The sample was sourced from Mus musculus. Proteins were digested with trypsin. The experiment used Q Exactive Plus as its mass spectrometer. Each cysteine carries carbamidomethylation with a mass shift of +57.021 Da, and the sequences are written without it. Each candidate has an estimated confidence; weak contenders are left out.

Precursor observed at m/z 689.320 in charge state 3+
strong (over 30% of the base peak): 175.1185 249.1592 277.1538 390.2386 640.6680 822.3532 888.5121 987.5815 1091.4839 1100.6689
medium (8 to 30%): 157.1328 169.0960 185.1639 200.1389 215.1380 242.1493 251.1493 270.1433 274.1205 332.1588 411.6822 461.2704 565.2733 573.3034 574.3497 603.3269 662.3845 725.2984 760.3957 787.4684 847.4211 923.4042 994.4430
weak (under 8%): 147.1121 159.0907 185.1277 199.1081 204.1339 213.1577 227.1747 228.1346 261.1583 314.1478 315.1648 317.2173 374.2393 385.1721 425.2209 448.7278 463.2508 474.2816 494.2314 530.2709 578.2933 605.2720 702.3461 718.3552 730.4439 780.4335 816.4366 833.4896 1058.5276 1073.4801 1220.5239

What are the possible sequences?
LCPSFLQEPATPCAFGDR, 0.99

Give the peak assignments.
175.12 → y1
270.14 → internal-PAT
274.12 → b2
314.15 → internal-PSF-H2O
332.16 → internal-PSF
411.68 → y7 2+
494.23 → y4
565.27 → y5
573.30 → internal-PSFLQ
605.27 → b5
702.35 → internal-PSFLQE
718.36 → b6
725.30 → y6
822.35 → y7
923.40 → y8
994.44 → y9
1073.48 → y10-H2O
1091.48 → y10
1220.52 → y11
Likely also present: YILVTGGVISGIGK, 2+, precursor 688.91. Ions: y1 147.11, y2 204.13, b2 277.15, y3 317.22, y4 374.24, b3 390.24, y5 461.27, y6 574.35, y8 730.44, y9 787.47, y10 888.51, y11 987.58, y12 1100.67